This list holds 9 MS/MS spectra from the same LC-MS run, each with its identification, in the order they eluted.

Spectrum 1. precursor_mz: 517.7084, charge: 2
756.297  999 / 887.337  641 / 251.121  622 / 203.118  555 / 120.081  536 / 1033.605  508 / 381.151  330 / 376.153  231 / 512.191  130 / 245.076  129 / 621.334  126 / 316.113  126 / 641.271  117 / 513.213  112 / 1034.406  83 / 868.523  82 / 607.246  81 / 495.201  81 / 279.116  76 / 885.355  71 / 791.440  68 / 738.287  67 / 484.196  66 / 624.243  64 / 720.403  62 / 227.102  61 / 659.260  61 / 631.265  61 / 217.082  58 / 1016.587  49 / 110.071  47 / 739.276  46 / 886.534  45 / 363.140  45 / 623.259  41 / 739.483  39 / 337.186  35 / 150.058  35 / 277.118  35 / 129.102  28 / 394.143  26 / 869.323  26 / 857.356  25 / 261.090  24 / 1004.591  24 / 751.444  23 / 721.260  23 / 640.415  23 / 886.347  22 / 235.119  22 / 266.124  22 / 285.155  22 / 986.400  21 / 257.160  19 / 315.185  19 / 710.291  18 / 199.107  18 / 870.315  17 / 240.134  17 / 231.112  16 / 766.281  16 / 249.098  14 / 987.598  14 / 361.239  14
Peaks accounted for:
* 150.058 = y1
* 376.153 = y3
* 513.213 = y4
* 641.271 = y5
* 756.297 = y6
* 887.337 = y7
* 279.116 = b2
* 394.143 = b3
* 659.260 = b5
* 885.355 = b7
* 261.090 = y2-H2O
* 495.201 = y4-H2O
* 623.259 = y5-H2O
* 624.243 = y5-NH3
* 738.287 = y6-H2O
* 869.323 = y7-H2O
* 870.315 = y7-NH3
* 251.121 = a2
* 631.265 = a5
* 857.356 = a7
* 1034.406 = prec
* 199.107 = internal PE-CO
* 227.102 = internal PE
* 235.119 = internal HP
* 266.124 = internal QH
* 381.151 = internal DQH
* 512.191 = internal MDQH
* 110.071 = imm. H
* 120.081 = imm. F
First choice: FMDQHPEM
Conf.: confident
Other contenders: none
Bonds covered: 6 of 7
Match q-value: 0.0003
Protein's organism: Homo sapiens
Observed mass: 1033.402 Da

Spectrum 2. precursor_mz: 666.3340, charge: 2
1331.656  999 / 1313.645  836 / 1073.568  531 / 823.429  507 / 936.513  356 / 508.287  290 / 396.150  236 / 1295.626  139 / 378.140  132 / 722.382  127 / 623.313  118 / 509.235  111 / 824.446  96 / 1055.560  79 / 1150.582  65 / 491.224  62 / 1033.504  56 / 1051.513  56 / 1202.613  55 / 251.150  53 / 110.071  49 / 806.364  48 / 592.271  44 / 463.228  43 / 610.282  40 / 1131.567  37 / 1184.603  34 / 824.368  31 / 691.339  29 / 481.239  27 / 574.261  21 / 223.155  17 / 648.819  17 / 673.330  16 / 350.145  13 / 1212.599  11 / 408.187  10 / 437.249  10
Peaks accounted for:
* 437.249 = y3
* 508.287 = y4
* 623.313 = y5
* 722.382 = y6
* 823.429 = y7
* 936.513 = y8
* 1073.568 = y9
* 1202.613 = y10
* 396.150 = b3
* 509.235 = b4
* 610.282 = b5
* 1051.513 = b9
* 1150.582 = b10
* 1055.560 = y9-H2O
* 1184.603 = y10-H2O
* 378.140 = b3-H2O
* 491.224 = b4-H2O
* 592.271 = b5-H2O
* 691.339 = b6-H2O
* 806.364 = b7-H2O
* 1033.504 = b9-H2O
* 481.239 = a4
* 1331.656 = prec
* 223.155 = internal HL-CO
* 251.150 = internal HL
* 110.071 = imm. H
First choice: EEHLTVDARVY
Conf.: confident
Other contenders: none
Bonds covered: 10 of 10
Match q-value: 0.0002
Protein's organism: Homo sapiens
Observed mass: 1330.653 Da

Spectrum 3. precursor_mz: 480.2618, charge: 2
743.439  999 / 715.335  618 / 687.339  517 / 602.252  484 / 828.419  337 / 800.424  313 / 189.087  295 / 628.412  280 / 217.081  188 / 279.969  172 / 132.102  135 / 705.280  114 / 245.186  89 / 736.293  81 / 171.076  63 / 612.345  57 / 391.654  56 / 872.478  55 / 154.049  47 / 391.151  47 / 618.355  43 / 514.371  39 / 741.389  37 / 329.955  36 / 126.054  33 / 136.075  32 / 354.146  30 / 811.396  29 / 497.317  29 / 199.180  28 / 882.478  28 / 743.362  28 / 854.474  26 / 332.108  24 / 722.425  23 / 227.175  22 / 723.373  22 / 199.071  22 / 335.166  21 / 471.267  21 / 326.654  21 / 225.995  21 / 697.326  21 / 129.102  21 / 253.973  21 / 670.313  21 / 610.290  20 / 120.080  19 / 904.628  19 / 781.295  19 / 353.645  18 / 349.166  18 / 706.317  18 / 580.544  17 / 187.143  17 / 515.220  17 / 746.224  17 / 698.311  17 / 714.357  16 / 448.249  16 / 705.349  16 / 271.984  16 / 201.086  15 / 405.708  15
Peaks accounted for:
* 132.102 = y1
* 245.186 = y2
* 514.371 = y4
* 628.412 = y5
* 743.439 = y6
* 872.478 = y7
* 217.081 = b2
* 332.108 = b3
* 602.252 = b5
* 715.335 = b6
* 828.419 = b7
* 227.175 = y2-H2O
* 854.474 = y7-H2O
* 199.071 = b2-H2O
* 697.326 = b6-H2O
* 698.311 = b6-NH3
* 349.166 = b6-H2O++
* 811.396 = b7-NH3
* 405.708 = b7-H2O++
* 189.087 = a2
* 687.339 = a6
* 800.424 = a7
* 497.317 = internal NRIL
* 515.220 = internal EDNR
First choice: SEDNRILL
Conf.: confident
Other contenders: none
Bonds covered: 7 of 7
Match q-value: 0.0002
Protein's organism: Homo sapiens
Observed mass: 958.509 Da

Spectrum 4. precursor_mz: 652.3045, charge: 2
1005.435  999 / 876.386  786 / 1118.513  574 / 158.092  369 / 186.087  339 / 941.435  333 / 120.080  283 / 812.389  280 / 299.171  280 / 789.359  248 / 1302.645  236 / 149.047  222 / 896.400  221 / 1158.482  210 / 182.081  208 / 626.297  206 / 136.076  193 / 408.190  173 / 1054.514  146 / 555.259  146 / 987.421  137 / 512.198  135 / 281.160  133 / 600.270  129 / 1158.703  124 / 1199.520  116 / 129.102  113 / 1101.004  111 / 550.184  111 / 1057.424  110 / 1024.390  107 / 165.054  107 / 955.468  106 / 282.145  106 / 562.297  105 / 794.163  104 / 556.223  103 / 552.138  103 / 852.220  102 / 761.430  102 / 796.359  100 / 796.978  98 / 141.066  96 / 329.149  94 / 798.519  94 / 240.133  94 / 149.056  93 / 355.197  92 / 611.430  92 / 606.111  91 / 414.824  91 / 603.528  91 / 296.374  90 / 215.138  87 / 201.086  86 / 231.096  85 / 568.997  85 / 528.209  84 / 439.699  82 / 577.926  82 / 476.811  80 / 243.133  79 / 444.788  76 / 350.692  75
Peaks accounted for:
* 408.190 = y3
* 555.259 = y4
* 626.297 = y5
* 789.359 = y6
* 876.386 = y7
* 1005.435 = y8
* 1118.513 = y9
* 186.087 = b2
* 299.171 = b3
* 129.102 = y1-H2O
* 562.297 = y5-CH4SO
* 812.389 = y7-CH4SO
* 941.435 = y8-CH4SO
* 987.421 = y8-H2O
* 1054.514 = y9-CH4SO
* 281.160 = b3-H2O
* 282.145 = b3-NH3
* 158.092 = a2
* 215.138 = internal LE-CO
* 243.133 = internal LE
* 120.080 = imm. F
* 136.076 = imm. Y
First choice: NALESYAFNM(+15.99)K
Conf.: confident
Other contenders: none
Bonds covered: 7 of 10
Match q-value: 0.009
Observed mass: 1302.594 Da

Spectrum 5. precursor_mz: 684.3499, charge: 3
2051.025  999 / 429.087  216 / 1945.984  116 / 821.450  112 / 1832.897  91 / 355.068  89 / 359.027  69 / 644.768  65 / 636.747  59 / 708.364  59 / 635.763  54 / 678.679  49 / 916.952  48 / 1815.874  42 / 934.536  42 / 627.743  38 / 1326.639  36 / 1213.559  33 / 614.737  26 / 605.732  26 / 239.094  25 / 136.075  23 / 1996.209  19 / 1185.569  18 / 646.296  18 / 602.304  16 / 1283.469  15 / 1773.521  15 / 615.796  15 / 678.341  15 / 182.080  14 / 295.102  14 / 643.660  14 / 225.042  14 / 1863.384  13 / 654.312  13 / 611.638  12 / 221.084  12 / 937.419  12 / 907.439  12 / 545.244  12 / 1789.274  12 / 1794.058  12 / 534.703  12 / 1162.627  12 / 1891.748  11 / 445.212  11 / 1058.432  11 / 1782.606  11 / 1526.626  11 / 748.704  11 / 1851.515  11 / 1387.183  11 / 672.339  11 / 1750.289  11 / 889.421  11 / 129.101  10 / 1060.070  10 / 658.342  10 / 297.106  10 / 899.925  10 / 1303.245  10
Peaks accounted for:
* 708.364 = y6
* 821.450 = y7
* 934.536 = y8
* 1162.627 = y10
* 545.244 = b5
* 646.296 = b6
* 889.421 = b8
* 445.212 = b8++
* 615.796 = b11++
* 672.339 = b12++
* 1832.897 = b16
* 916.952 = b16++
* 1945.984 = b17
* 1213.559 = b11-NH3
* 1326.639 = b12-NH3
* 1815.874 = b16-NH3
* 678.341 = prec-H2O+++
* 678.679 = prec-NH3+++
* 2051.025 = prec
First choice: GERAMTKDNNLLGRFELS
Conf.: probable
Other contenders: none
Bonds covered: 8 of 17
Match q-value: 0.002
Observed mass: 2050.028 Da

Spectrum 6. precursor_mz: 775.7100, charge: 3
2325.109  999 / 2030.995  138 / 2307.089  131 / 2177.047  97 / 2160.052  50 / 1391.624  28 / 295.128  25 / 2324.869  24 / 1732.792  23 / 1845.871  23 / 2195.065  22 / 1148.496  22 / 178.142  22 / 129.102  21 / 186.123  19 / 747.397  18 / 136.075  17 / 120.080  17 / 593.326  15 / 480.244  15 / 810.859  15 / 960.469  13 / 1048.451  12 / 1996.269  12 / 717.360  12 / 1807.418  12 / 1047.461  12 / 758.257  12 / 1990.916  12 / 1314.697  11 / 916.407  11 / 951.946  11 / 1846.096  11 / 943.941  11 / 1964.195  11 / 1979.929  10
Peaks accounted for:
* 295.128 = y2
* 480.244 = y4
* 593.326 = y5
* 916.407 = b8
* 1047.461 = b9
* 1148.496 = b10
* 1391.624 = b12
* 1732.792 = b15
* 1845.871 = b16
* 951.946 = b17++
* 2030.995 = b18
* 2160.052 = b19-H2O
* 2325.109 = prec
* 120.080 = imm. F
* 136.075 = imm. Y
First choice: (-17.03)-QVYEGERAMTKDNNLLGKFE
Conf.: probable
Other contenders: none
Bonds covered: 8 of 19
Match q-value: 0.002
Protein's organism: Homo sapiens
Observed mass: 2324.108 Da

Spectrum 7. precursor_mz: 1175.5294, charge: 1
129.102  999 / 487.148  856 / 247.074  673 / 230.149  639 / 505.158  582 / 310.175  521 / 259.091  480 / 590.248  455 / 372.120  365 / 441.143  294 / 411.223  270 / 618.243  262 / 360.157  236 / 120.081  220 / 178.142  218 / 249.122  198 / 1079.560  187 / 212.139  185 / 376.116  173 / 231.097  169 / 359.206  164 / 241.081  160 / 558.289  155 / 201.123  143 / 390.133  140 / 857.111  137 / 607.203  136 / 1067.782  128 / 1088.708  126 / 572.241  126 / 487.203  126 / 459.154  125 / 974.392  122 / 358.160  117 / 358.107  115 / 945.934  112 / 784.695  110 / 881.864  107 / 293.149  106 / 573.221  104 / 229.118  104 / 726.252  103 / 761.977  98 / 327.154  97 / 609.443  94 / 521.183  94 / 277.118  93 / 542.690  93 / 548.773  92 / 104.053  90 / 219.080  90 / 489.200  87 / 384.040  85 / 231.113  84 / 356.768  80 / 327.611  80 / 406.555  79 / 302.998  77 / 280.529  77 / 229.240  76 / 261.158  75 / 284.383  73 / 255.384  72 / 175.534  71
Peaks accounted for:
* 310.175 = y2
* 411.223 = y3
* 558.289 = y4
* 259.091 = b2
* 390.133 = b3
* 505.158 = b4
* 618.243 = b5
* 487.148 = b4-H2O
* 231.097 = a2
* 590.248 = a5
* 358.107 = internal EMD-H2O
* 360.157 = internal MDL
* 376.116 = internal EMD
* 489.200 = internal EMDL
* 104.053 = imm. M
* 120.081 = imm. F
First choice: EEMDLFTKY
Conf.: confident
Other contenders: none
Bonds covered: 6 of 8
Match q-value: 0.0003
Protein's organism: Homo sapiens
Observed mass: 1174.522 Da

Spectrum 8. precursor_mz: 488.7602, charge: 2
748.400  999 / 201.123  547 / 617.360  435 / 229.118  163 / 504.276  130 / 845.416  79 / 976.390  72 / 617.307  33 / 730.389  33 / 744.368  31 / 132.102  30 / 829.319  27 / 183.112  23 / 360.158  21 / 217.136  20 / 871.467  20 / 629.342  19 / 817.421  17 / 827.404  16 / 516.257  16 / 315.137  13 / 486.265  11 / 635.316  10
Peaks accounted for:
* 132.102 = y1
* 504.276 = y4
* 617.360 = y5
* 748.400 = y6
* 229.118 = b2
* 360.158 = b3
* 629.342 = b5
* 744.368 = b6
* 845.416 = b7
* 486.265 = y4-H2O
* 730.389 = y6-H2O
* 827.404 = b7-H2O
* 201.123 = a2
* 817.421 = a7
* 516.257 = internal MLRD
First choice: DLMLRDTL
Conf.: confident
Other contenders: none
Bonds covered: 6 of 7
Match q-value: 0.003
Protein's organism: Homo sapiens
Observed mass: 975.506 Da

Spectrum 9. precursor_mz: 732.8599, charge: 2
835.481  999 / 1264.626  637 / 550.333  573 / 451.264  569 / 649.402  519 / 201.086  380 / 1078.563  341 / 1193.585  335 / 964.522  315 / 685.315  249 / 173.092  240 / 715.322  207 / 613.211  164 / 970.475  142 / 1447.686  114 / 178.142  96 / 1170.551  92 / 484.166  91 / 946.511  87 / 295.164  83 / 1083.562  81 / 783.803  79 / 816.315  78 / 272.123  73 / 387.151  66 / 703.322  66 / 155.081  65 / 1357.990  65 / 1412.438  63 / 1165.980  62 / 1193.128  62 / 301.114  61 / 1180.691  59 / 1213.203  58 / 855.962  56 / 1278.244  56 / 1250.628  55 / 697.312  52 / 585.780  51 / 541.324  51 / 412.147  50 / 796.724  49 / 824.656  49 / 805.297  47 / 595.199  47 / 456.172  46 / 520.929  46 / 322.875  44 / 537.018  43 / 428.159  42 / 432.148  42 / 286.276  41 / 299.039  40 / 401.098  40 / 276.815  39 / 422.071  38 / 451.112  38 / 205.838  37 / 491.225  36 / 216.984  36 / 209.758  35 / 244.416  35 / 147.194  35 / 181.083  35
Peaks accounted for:
* 295.164 = y2
* 451.264 = y3
* 550.333 = y4
* 649.402 = y5
* 835.481 = y6
* 964.522 = y7
* 1078.563 = y8
* 1193.585 = y9
* 1264.626 = y10
* 201.086 = b2
* 272.123 = b3
* 387.151 = b4
* 816.315 = b7
* 1170.551 = b10
* 585.780 = b10++
* 946.511 = y7-H2O
* 484.166 = b5-NH3
* 613.211 = b6-NH3
* 173.092 = a2
* 301.114 = internal ADN
* 541.324 = internal WVVR
First choice: AEADNEWVVRLY
Conf.: confident
Other contenders: none
Bonds covered: 9 of 11
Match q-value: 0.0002
Protein's organism: Homo sapiens
Observed mass: 1463.705 Da

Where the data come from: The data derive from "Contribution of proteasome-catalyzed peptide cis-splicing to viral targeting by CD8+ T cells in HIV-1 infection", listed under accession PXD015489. The sample was taken from Homo sapiens. Sample details: strain: C8166; material: T cell line cells; treatment: HIV-1 IIIB infection; extract: HLA class I-bound peptides (W6/32 immunoprecipitation). Prep note: protease digestion skipped. The instrument used was Orbitrap Fusion Lumos.